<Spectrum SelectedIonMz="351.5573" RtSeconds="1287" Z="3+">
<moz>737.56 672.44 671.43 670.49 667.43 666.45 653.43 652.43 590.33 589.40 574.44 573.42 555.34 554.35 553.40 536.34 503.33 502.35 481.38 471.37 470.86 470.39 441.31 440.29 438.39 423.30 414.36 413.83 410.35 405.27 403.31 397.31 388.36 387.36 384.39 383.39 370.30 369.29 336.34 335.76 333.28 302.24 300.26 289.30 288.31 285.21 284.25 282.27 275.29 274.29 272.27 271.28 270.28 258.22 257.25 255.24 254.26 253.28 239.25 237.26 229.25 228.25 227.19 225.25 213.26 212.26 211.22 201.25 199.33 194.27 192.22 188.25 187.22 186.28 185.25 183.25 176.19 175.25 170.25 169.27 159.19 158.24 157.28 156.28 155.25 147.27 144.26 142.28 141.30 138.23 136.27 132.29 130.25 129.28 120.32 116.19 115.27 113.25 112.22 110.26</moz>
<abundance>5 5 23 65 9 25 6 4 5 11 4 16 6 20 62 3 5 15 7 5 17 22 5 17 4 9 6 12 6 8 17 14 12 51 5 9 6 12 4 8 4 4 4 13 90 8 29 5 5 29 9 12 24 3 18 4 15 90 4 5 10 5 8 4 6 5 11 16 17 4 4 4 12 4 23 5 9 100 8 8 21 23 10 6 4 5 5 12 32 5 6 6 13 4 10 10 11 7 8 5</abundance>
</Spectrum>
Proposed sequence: LLRPADIVR - fairly high, 90%
PTMs: none; Molecular formula: C47H85N15O12; Precursor error: -0.1 ppm; Intensity explained: 32%; Neutral mass: 1051.650 Da
Assigned peaks: y1 (175.25), y6 (670.49), y3 (387.36), y2 (274.29), b6 (666.45), y6 M+1 (671.43), y8^2 (470.39), y2-17 (257.25), a2 (199.33), y5 (573.42), y4 (502.35), y3 M+1 (388.36), y7^2 (413.83), b6 M+1 (667.43), b3 (383.39), b2 (227.19), y6^2 (335.76), y4 M+1 (503.33), y5 M+1 (574.44)

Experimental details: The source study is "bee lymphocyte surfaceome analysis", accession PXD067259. Sample: Apis mellifera. Sample details: material: hemocytes; extract: cell-surface tryptic shaving peptides. The proteins were cleaved with trypsin. Run on Orbitrap Exploris 240, fragmented with HCD. Fragment masses are of low resolution, good to about 0.5 m/z.